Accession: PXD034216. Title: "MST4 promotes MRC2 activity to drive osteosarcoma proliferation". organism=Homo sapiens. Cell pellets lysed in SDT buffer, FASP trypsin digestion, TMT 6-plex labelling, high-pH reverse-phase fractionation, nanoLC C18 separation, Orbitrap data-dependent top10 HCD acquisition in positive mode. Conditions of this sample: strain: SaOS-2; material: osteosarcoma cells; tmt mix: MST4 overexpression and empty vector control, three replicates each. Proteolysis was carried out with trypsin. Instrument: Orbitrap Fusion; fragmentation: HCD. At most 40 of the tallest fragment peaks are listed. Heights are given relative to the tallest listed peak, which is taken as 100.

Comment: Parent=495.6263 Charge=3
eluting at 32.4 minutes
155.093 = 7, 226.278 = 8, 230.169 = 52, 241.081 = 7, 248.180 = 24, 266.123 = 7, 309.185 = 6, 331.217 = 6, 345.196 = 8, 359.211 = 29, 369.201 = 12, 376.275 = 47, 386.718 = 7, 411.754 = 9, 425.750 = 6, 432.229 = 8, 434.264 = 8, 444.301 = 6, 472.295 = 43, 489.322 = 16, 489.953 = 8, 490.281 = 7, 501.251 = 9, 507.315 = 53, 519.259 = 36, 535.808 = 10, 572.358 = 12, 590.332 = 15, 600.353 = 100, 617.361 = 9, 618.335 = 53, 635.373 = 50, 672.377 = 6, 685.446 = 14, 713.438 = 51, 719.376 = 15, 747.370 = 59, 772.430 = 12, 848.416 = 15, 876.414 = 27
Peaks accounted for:
376.28 → y1 +K[TMT6plex]
507.32 → y2 +M
635.37 → y3 +Q
772.43 → y4 +H
386.72 → y4++
359.21 → b1 +[TMT6plex]-E
472.30 → b2 +I
600.35 → b3 +Q
713.44 → b4 +L
425.75 → b5++ +H
617.36 → y3-H2O
331.22 → a1
444.30 → a2
572.36 → a3
685.45 → a4
489.95 → prec-NH3+++
266.12 → HQ internal
230.17 → intact tag
Peptide call: [TMT6plex]-EIQLHQMK[TMT6plex], firm
Mods: a TMT 6/10/11-plex tag on the N-terminus and a TMT 6/10/11-plex tag on K8
Backbone bonds with an ion: 7 of 7
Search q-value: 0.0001
Protein: Nesprin-1 (SYNE1, Q8NF91)
Residues: 3635-3642
Species: Homo sapiens